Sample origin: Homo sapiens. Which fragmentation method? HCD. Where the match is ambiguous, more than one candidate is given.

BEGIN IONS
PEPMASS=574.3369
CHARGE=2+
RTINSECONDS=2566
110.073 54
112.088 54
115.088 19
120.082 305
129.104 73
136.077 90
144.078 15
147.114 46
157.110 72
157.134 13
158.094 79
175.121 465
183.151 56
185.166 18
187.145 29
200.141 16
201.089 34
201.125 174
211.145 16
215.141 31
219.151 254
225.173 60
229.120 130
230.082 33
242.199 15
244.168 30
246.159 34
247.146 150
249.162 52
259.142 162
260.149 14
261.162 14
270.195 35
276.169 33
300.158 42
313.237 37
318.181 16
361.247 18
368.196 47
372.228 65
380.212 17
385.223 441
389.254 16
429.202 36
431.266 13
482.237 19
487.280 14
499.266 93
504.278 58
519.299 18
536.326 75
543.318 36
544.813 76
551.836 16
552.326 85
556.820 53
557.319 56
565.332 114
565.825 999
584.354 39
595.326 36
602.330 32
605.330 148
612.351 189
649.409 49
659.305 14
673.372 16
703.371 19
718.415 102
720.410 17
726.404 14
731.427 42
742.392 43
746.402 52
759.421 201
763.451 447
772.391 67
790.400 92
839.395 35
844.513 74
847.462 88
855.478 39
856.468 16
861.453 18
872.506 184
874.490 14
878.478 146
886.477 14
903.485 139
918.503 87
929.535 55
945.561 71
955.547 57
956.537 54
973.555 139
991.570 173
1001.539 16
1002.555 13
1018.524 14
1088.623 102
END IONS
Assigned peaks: 112.088 [imm. R-NH3], 120.082 [imm. F], 157.110 [y1-H2O], 158.094 [y1-NH3], 175.121 [y1], 187.145 [int LT-CO], 201.125 [int LD-CO], 215.141 [int LT], 229.120 [int LD], 242.199 [a2], 259.142 [y2-NH3], 260.149 [y4-NH3²⁺], 261.162 [int IF], 270.195 [b2], 276.169 [y2], 368.196 [b3-NH3], 372.228 [y3-NH3], 380.212 [b6²⁺], 385.223 [b3], 389.254 [y3], 482.237 [b4-NH3], 487.280 [b8²⁺], 499.266 [b4], 519.299 [y4-NH3], 536.326 [y4], 565.332 [parent-H2O²⁺], 565.825 [parent-NH3²⁺], 584.354 [a5], 595.326 [b5-NH3], 612.351 [b5], 649.409 [y5], 731.427 [a6], 742.392 [b6-NH3], 759.421 [b6], 763.451 [y6], 844.513 [a7], 855.478 [b7-NH3], 861.453 [y7-NH3], 872.506 [b7], 878.478 [y7], 945.561 [a8], 955.547 [b8-H2O], 956.537 [b8-NH3], 973.555 [b8], 991.570 [y8]
Best hit: RLDNIFLTR
Estimated confidence: confident, 99%
Mods: none
Elemental formula: C51H86N16O14
Calculated monoisotopic mass: 1146.6509 Da
Mass error: +7.2 ppm
Protein match: Zinc phosphodiesterase ELAC protein 2 (ELAC2, Q9BQ52)
Organism: Homo sapiens
Measured neutral mass: 1146.659 Da